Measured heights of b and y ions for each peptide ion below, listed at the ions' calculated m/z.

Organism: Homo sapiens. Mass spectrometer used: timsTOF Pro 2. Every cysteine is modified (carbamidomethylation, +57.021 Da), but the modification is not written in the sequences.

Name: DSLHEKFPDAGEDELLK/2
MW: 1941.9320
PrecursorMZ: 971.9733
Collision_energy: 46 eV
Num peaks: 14
260.1969 51 y2
373.2809 44 y3
453.2092 39 b4
502.3235 36 y4
582.2518 43 b5
617.3505 34 y5
710.3468 100 b6
746.3931 52 y6
857.4152 36 b7
874.4517 45 y8
1069.4949 48 b9
1086.5314 13 y10
1233.5997 39 y11
1361.6947 34 y12

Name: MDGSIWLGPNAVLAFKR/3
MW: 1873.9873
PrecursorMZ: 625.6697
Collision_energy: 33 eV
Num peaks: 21
304.0962 39 b3
391.1282 23 b4
402.7581 98 y7²⁺
450.2823 42 y3
508.3060 100 y9²⁺
521.3195 43 y4
536.8167 67 y10²⁺
593.3588 85 y11²⁺
634.4035 66 y5
686.3984 65 y12²⁺
690.2916 50 b6
733.4719 29 y6
742.9404 67 y13²⁺
786.4565 47 y14²⁺
803.3756 83 b7
804.5090 35 y7
814.9672 35 y15²⁺
918.5519 65 y8
1015.6047 16 y9
1072.6262 36 y10
1185.7102 46 y11

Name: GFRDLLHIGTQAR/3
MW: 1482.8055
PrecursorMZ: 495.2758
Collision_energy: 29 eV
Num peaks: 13
391.7170 46 y7²⁺
420.2298 29 b7²⁺
475.2623 20 y4
476.2252 39 b4
476.7718 68 b8²⁺
532.2838 51 y5
562.3146 41 y10²⁺
589.3093 35 b5
645.3679 41 y6
655.3542 18 b12²⁺
702.3933 100 b6
782.4268 50 y7
839.4523 18 b7

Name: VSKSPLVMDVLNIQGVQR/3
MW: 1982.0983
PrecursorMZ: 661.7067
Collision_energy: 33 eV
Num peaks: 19
303.1775 49 y2
402.2347 45 b4
421.7439 75 b8²⁺
459.2674 100 y4
479.2573 86 b9²⁺
585.3336 60 b11²⁺
587.3260 52 y5
612.3715 90 b6
698.8970 62 b13²⁺
700.4100 41 y6
711.4399 33 b7
814.4530 47 y7
927.5370 36 y8
957.5074 23 b9
1026.6055 55 y9
1056.5758 25 b10
1141.6324 25 y10
1169.6599 46 b11
1283.7028 48 b12

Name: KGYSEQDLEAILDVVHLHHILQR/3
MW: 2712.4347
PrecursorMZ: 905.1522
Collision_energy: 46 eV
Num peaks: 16
416.2616 63 y3
529.3456 47 y4
626.3753 30 y10²⁺
666.4045 42 y5
731.8566 47 b13²⁺
803.4635 71 y6
808.3472 17 b7
832.4914 6 y14²⁺
899.4545 76 b16²⁺
916.5475 100 y7
921.4312 44 b8
1024.5260 42 b18²⁺
1075.0974 67 y18²⁺
1093.0554 50 b19²⁺
1152.6749 37 y9
1293.1771 35 y22²⁺

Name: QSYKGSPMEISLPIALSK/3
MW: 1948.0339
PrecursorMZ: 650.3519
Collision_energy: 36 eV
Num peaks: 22
234.1448 47 y2
347.2289 39 y3
374.6848 55 b7²⁺
379.1612 52 b3
418.2660 45 y4
504.7264 25 b9²⁺
531.3501 26 y5
604.7844 44 b11²⁺
628.4028 100 y6
649.8730 74 y12²⁺
651.3097 33 b6
741.4869 50 y7
748.3624 42 b7
785.9473 58 y15²⁺
828.5189 98 y8
879.4029 31 b8
910.9949 58 y17²⁺
941.6030 67 y9
1008.4455 42 b9
1070.6456 6 y10
1121.5295 18 b10
1321.6456 47 b12

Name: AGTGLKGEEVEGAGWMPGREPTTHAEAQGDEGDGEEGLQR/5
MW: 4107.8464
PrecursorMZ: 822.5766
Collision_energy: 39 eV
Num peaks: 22
303.1775 43 y2
400.2191 91 b5
416.2616 54 y3
473.2831 22 y4
528.3140 33 b6
536.2695 38 b11²⁺
564.7802 71 b12²⁺
600.2988 76 b13²⁺
602.3256 28 y5
628.8095 35 b14²⁺
714.3781 60 b8
731.3682 32 y6
788.3897 100 y7
795.3373 45 y15²⁺
843.4207 38 b9
903.4166 38 y8
942.4571 34 b19²⁺
942.4891 8 b10
960.4381 58 y9
1071.5317 34 b11
1225.0819 18 b24²⁺
1256.6117 36 b14

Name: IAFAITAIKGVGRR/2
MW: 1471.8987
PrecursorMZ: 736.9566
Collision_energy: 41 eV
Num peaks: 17
332.1969 69 b3
388.2415 70 y3
403.2340 44 b4
516.3181 34 b5
544.3314 100 y5
617.3657 53 b6
672.4264 64 y6
688.4028 57 b7
785.5104 36 y7
801.4869 40 b8
856.5475 31 y8
957.5952 23 y9
986.6033 36 b10
1070.6793 19 y10
1142.6932 70 b12
1288.7848 40 y12
1298.7943 40 b13

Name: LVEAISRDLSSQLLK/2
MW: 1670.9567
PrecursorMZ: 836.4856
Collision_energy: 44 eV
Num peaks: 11
260.1969 100 y2
413.2395 67 b4
675.4036 86 y6
769.4567 78 b7
884.4836 94 b8
997.5677 98 b9
1084.5997 77 b10
1171.6317 44 b11
1299.6903 55 b12
1459.8115 63 y13
1525.8584 21 b14

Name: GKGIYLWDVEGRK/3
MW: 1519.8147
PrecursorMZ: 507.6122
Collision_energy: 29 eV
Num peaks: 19
245.1426 37 y4²⁺
303.2139 37 y2
356.2292 45 b4
360.2354 45 y3
445.2299 43 y7²⁺
489.2780 100 y4
501.7720 16 y8²⁺
519.2925 32 b5
583.3036 54 y9²⁺
588.3464 52 y5
632.3766 19 b6
668.3564 90 y11²⁺
703.3734 58 y6
818.4559 29 b7
889.4526 52 y7
933.4829 71 b8
1002.5367 27 y8
1032.5513 22 b9
1165.6000 13 y9

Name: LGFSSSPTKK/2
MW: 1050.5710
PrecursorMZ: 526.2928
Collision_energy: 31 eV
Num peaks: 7
473.3082 33 y4
560.3402 40 y5
647.3723 62 y6
734.4043 56 y7
777.3777 79 b8
881.4727 89 y8
938.4942 100 y9

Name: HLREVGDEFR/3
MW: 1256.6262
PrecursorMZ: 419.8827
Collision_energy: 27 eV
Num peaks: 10
322.1874 27 y2
404.2090 85 b7²⁺
451.2299 91 y3
468.7303 62 b8²⁺
504.2489 82 y8²⁺
560.7909 55 y9²⁺
623.2784 79 y5
722.3468 100 y6
807.4108 42 b7
851.3893 44 y7

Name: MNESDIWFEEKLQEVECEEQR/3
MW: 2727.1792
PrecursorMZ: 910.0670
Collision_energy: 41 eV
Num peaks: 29
246.0907 44 b2
375.1333 39 b3
432.2201 52 y3
462.1653 40 b4
561.2627 39 y4
577.1923 19 b5
690.2763 17 b6
721.2933 19 y5
724.3459 31 y11²⁺
788.8672 27 y12²⁺
825.8771 24 b13²⁺
850.3359 22 y6
853.3885 42 y13²⁺
876.3557 20 b7
890.3984 14 b14²⁺
926.9227 48 y14²⁺
949.4044 9 y7
1019.9624 100 y15²⁺
1023.4241 22 b8
1076.5044 22 y16²⁺
1078.4470 27 y8
1084.4692 20 b17²⁺
1134.0179 26 y17²⁺
1177.5339 26 y18²⁺
1206.5055 9 y9
1242.0552 23 y19²⁺
1281.5093 4 b10
1299.0767 10 y20²⁺
1319.5896 31 y10